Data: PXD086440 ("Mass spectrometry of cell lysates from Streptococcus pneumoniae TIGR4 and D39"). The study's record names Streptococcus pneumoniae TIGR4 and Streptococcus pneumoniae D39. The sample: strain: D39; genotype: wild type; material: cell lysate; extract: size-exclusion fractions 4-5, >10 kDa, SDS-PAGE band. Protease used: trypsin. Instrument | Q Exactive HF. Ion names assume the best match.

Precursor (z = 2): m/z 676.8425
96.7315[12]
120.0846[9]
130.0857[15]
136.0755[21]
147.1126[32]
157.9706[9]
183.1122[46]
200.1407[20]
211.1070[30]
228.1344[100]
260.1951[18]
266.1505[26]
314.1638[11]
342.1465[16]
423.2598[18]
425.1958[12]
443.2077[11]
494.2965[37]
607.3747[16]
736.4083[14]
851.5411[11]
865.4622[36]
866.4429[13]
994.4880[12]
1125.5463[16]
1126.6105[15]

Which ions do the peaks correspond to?
m/z 147.1126: y1 +K
m/z 260.1951: y2 +I
m/z 423.2598: y3 +Y
m/z 494.2965: y4 +A
m/z 607.3747: y5 +I
m/z 865.4622: y7 +EE
m/z 1125.5463: y9 +ME
m/z 228.1344: b2 +LN
m/z 130.0857: y1-NH3
m/z 211.1070: b2-NH3
m/z 342.1465: b3-NH3
m/z 200.1407: a2
m/z 136.0755: Y immonium

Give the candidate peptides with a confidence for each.
1. LNMEEEIAYIK - 0.99

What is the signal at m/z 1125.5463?
The ion observed at m/z 1125.5463 is y9. It represents the last 9 residues (MEEEIAYIK), charge 1+.

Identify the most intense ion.
The peak at m/z 228.1344 belongs to b2, i.e. the first 2 residues (LN), charge 1+.

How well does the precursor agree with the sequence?
The calculated m/z comes out at 676.8420, for an error of +0.8 ppm.

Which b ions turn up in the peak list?
b2.